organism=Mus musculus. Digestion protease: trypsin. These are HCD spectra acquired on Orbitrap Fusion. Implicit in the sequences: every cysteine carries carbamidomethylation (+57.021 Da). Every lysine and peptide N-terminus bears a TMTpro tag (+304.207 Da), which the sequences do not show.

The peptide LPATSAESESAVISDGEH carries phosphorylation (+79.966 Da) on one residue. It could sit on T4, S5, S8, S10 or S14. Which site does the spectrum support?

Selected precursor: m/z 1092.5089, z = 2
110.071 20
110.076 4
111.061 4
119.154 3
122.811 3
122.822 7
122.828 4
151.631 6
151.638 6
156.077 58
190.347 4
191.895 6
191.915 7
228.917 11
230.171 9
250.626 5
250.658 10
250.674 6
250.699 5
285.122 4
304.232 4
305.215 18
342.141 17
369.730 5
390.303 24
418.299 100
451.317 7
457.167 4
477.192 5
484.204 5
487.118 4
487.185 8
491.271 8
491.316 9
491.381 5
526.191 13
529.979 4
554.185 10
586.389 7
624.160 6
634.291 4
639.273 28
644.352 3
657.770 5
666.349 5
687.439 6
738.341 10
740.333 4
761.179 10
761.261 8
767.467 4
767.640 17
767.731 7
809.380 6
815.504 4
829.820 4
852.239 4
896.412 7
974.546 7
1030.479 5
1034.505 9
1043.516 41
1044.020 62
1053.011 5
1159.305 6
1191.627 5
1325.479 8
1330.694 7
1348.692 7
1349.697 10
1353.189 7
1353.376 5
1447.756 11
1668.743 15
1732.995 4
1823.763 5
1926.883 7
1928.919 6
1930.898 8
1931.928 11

Modification site S14, peptide LPATSAESESAVIS[Phospho]DGEH. The ion evidence from y5 at 624.160, b11 at 1348.692 and b12 at 1447.756 matches a modified S14 and not a modification on S10. The evidence from y5 at 624.160, b11 at 1348.692 and b12 at 1447.756 fits S14 and not S8. The modification must be on S14, not on S5, to fit b7 at 974.546, b11 at 1348.692 and b12 at 1447.756.

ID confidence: firm, 99%
Fragment ions:
* 110.071 = Imm-H
* 156.077 = y1
* 285.122 = y2
* 305.215 = intact tag
* 342.141 = y3
* 390.303 = a1
* 418.299 = b1
* 457.167 = y4
* 526.191 = y5-98
* 586.389 = b3
* 624.160 = y5
* 639.273 = y6-98
* 687.439 = b4
* 738.341 = y7-98
* 809.380 = y8-98
* 896.412 = y9-98
* 974.546 = b7
* 1043.516 = parent-98^2
* 1044.020 = parent-98^2 13C
* 1348.692 = b11
* 1349.697 = b11 13C
* 1447.756 = b12
* 1668.743 = y17-98